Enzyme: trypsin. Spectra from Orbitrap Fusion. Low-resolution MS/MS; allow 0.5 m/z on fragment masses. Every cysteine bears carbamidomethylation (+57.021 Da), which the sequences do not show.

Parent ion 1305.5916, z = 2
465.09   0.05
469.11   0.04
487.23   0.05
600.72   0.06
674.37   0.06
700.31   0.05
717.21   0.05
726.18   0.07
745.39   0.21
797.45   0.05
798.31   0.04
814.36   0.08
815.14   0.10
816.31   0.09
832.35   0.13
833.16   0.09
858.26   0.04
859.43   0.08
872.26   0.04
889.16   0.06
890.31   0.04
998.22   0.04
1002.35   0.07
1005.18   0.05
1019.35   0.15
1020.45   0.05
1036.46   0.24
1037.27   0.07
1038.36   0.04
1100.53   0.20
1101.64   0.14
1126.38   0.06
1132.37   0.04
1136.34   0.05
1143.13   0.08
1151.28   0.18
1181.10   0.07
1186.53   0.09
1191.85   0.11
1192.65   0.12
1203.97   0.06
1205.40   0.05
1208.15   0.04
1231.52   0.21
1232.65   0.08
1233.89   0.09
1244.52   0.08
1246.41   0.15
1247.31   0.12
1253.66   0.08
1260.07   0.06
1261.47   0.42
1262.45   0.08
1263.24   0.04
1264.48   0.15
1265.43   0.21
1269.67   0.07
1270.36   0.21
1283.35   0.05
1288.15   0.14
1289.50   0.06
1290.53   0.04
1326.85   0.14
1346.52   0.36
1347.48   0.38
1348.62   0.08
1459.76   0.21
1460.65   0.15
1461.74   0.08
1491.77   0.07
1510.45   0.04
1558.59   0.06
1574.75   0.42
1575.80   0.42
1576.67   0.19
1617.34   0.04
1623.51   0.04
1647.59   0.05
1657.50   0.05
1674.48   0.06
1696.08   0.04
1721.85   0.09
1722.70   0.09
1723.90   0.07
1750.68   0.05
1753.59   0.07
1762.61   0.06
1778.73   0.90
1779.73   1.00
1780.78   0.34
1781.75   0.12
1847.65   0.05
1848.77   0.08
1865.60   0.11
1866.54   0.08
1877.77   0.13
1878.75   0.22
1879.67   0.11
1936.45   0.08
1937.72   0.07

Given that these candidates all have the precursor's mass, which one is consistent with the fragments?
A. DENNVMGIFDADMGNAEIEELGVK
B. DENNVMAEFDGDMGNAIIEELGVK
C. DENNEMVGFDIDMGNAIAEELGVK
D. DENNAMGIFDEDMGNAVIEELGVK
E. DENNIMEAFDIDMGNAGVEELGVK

Option C. b and y ions matched to peaks: 7 for A, 5 for B, 21 for C, 5 for D and 6 for E.

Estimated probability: 0.99
Matched peaks:
- y17 13C, 1779.73
- y17, 1778.73
- y15, 1574.75
- y15 13C, 1575.80
- y13 13C, 1347.48
- y13, 1346.52
- b9, 1036.46
- y7, 745.39
- y14, 1459.76
- y12, 1231.52
- y11, 1100.53
- b10, 1151.28
- b11, 1264.48
- y14 13C, 1460.65
- b9-NH3, 1019.35
- b11-H2O, 1246.41
- y11 13C, 1101.64
- y18, 1877.77
- b7, 832.35
- b17, 1865.60
- b7-NH3, 815.14
- y16, 1721.85
- y16 13C, 1722.70
- b17-NH3, 1848.77
- y12 13C, 1232.65
- b17 13C, 1866.54
- b7-H2O, 814.36
- b9 13C, 1037.27
- b8, 889.16
- y6, 674.37
- b17-H2O, 1847.65
- y19^2+, 1005.18
- b9-NH3 13C, 1020.45
- y8, 858.26
- b8-NH3, 872.26
- b13, 1510.45
- b8 13C, 890.31